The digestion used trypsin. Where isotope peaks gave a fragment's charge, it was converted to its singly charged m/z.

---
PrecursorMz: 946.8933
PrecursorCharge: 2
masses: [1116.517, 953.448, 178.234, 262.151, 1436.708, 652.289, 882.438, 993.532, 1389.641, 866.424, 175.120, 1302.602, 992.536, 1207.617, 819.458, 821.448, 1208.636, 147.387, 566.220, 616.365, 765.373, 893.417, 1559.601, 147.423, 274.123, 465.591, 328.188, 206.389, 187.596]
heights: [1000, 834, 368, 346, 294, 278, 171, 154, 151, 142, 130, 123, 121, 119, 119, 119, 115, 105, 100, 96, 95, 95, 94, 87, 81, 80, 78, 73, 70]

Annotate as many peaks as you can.
175.120 → y1 +R
262.151 → y2 +S
652.289 → y6
765.373 → y7 +L
866.424 → y8 +T
953.448 → y9 +S
1116.517 → y10 +Y
1302.602 → y11 +W
1389.641 → y12 +S

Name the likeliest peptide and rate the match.
EDSGDSWYSTLSSTDSR
Certainty: 99%

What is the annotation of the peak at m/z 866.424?
The ion y8 gives the peak at m/z 866.424; it corresponds to the last 8 residues (TLSSTDSR), charge 1+.

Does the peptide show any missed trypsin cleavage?
Zero missed sites.

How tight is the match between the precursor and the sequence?
Calculated m/z 946.8927 implies an error of +0.7 ppm.